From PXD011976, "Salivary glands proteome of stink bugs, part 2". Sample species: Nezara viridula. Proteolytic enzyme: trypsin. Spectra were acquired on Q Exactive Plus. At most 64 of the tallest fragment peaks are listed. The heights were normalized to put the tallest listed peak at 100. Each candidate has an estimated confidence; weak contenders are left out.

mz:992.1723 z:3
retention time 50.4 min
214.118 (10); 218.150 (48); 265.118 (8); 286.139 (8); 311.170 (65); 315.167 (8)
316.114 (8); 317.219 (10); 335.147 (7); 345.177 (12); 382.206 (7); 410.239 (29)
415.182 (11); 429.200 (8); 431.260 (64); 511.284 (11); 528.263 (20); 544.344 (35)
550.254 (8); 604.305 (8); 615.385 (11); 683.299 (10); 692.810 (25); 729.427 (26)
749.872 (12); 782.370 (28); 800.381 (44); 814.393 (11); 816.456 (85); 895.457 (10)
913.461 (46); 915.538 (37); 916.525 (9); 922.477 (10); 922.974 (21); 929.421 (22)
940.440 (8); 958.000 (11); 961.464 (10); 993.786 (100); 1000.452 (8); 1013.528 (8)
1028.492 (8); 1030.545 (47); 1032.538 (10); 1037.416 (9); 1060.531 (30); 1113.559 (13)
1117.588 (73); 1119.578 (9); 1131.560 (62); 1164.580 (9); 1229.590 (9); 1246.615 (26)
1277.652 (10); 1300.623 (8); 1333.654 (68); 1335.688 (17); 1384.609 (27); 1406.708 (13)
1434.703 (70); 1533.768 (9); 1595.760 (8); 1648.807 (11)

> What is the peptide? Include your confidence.
LADELGSGAVFAPVNVTSESDVSNALNVAK
Confidence: firm

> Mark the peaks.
{"y2 +AK": 218.150, "y3 +V": 317.219, "y4 +N": 431.260, "y5 +L": 544.344, "y6 +A": 615.385, "y7 +N": 729.427, "y8 +S": 816.456, "y9 +V": 915.538, "y10 +D": 1030.545, "y11 +S": 1117.588, "y12 +E": 1246.615, "y13 +S": 1333.654, "y14 +T": 1434.703, "y15 +V": 1533.768, "y18 2+ +PVN": 922.477, "y19 2+ +A": 958.000, "b4": 429.200, "b9": 814.393, "b10 +V": 913.461, "b11 +F": 1060.531, "b12 +A": 1131.560, "y10-NH3": 1013.528, "y12-NH3": 1229.590, "b10-H2O": 895.457, "b12-H2O": 1113.559, "a11": 1032.538, "internal VN": 214.118, "internal PVN": 311.170, "internal NVT": 315.167, "internal ADE": 316.114, "internal APVN": 382.206, "internal PVNV": 410.239, "internal DELG": 415.182, "internal PVNVT": 511.284, "y18 2+ isotope": 922.974}

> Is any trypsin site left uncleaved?
It has none.